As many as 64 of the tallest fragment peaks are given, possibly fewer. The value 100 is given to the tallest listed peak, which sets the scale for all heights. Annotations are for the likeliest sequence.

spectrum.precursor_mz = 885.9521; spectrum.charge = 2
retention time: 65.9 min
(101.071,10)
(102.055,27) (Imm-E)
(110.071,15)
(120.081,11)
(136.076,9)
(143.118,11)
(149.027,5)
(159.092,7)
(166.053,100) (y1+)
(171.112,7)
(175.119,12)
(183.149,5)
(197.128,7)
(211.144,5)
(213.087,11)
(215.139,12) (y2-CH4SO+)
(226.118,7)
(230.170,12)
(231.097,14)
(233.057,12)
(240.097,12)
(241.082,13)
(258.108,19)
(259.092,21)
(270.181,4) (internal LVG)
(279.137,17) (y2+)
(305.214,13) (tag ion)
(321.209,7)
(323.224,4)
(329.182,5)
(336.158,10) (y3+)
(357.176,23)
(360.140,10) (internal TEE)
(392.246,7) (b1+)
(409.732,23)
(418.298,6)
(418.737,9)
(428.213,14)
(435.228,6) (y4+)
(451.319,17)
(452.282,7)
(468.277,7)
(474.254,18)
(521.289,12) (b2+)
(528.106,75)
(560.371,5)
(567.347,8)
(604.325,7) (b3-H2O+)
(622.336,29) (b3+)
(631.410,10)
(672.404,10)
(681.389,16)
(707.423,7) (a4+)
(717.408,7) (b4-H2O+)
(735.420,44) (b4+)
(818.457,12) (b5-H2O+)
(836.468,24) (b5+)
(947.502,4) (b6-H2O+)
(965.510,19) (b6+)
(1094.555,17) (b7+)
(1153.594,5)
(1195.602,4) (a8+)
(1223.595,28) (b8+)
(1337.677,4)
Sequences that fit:
1. (tmtpro)-SETITEEELVGLM(ox), 99%
Error: -1.9 ppm
Explained intensity: 46%
Bonds covered: 12 of 12
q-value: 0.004
Source protein: Carbonyl reductase [NADPH] 1 (CBR1, P16152)
Protein positions: 160-172
Measured neutral mass: 1769.890 Da
Specificity: one end was not made by the enzyme
Residues whose order the peaks leave open: none

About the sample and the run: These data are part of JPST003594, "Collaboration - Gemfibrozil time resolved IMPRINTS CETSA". Sample species: Homo sapiens. Conditions of this sample: strain: PC3; fraction: 18. enzyme=trypsin. Acquired on Q Exactive with HCD.